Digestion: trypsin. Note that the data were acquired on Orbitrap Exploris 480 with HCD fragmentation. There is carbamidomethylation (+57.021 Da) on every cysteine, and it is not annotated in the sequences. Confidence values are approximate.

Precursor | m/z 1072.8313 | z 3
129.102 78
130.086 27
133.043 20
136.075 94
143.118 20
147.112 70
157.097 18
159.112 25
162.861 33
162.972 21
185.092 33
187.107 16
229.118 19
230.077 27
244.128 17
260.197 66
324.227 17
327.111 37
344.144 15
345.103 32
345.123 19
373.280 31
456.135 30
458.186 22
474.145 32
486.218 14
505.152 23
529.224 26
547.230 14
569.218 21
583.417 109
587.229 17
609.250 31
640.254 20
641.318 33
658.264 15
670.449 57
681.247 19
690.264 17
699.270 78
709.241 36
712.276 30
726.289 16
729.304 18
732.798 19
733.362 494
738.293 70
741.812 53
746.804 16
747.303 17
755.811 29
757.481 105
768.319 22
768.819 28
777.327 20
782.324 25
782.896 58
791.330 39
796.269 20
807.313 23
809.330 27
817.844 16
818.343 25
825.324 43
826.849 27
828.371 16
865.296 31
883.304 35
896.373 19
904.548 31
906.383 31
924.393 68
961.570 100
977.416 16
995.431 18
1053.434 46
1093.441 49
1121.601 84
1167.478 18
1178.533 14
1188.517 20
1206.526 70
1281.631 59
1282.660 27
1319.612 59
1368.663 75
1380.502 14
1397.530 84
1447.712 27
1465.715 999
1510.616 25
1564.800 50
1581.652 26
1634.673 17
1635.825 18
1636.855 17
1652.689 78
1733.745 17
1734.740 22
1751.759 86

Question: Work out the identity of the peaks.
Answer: 129.10 y1-H2O | 130.09 y1-NH3 | 133.04 immonium C(cam) | 136.08 immonium Y | 147.11 y1 | 157.10 int(PS-CO) | 159.11 int(SV-CO) | 185.09 int(PS) | 187.11 int(SV) | 229.12 int(VE) | 230.08 int(ND) | 244.13 int(DK) | 260.20 y2 | 324.23 int(PLL) | 327.11 int(PSC-H2O) | 344.14 int(DDL) | 345.10 int(NDD) | 345.12 int(PSC) | 373.28 y3 | 458.19 int(VEND) | 474.15 int(ENDD) | 505.15 int(PSCC) | 583.42 y5 | 609.25 b5 | 641.32 y11++ | 670.45 y6 | 690.26 b12-H2O++ | 699.27 b12++ | 709.24 int(PSCCGF) | 733.36 y13++ | 738.29 b6 | 746.80 b13-H2O++ | 747.30 b13-NH3++ | 755.81 b13++ | 757.48 y7 | 782.32 b14-H2O++ | 782.90 y14++ | 791.33 b14++ | 807.31 b7-H2O | 817.84 b15-H2O++ | 818.34 b15-NH3++ | 825.32 b7 | 826.85 b15++ | 904.55 y8 | 906.38 b8-H2O | 924.39 b8 | 961.57 y9 | 1053.43 b9 | 1121.60 y10 | 1167.48 b10 | 1281.63 y11 | 1368.66 y12 | 1380.50 b12-NH3 | 1397.53 b12 | 1447.71 y13-H2O | 1465.72 y13 | 1510.62 b13 | 1581.65 b14 | 1634.67 b15-H2O | 1635.83 y15 | 1652.69 b15 | 1733.75 b16-H2O | 1734.74 b16-NH3 | 1751.76 b16

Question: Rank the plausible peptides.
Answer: YDKSDESVENDDLAAVPSCCGFSSPLLIK (high)

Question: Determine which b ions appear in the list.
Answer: b5, b6, b7, b8, b9, b10, b12, b13, b14, b15 and b16.

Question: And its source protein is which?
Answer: (rape) hypothetical protein (DARMORV10_A08P22360.1, A0A817A7N5, Brassica napus), residues 29 to 57 (not unique: other genes encoding it, 2).

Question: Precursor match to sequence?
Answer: From the calculated m/z, 1072.8286, an error of +2.6 ppm follows.

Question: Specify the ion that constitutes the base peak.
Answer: The peak at m/z 1465.715 is assigned to y13, which represents the last 13 residues (PSCCGFSSPLLIK), charge 1+.